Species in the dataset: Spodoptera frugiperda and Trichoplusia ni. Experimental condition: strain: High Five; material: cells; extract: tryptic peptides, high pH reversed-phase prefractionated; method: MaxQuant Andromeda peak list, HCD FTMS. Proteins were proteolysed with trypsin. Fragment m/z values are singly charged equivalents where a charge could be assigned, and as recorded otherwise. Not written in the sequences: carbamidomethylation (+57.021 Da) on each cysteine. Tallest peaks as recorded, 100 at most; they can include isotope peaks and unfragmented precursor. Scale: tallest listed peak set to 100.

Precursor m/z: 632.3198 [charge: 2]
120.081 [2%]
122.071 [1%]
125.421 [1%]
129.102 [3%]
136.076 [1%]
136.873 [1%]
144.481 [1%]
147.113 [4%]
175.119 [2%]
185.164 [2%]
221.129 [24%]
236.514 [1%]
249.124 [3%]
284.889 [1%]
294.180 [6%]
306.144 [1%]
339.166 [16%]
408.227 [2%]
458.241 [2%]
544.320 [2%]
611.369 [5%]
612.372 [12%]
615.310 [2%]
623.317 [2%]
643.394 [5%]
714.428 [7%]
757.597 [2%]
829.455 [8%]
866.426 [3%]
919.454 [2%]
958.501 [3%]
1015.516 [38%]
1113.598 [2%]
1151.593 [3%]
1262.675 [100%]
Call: TFGEDAVNVGVR (confident)
PTMs: none; Chemical formula: C54H86N16O19; Theoretical neutral mass: 1262.6255 Da; Matched intensity: 36%; Cleavages seen: 7 of 11; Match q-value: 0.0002; Protein match: Hypoxia up-regulated protein 1 (LOC113508064, A0A7E5X2D5); Residues: 74-85; Protein's organism: Trichoplusia ni
Ion assignments:
120.08 → imm(F)
175.12 → y1
221.13 → a2
249.12 → b2
306.14 → b3
544.32 → y5
623.32 → p-H2O(2+)
643.39 → y6
714.43 → y7
829.46 → y8
958.50 → y9
1015.52 → y10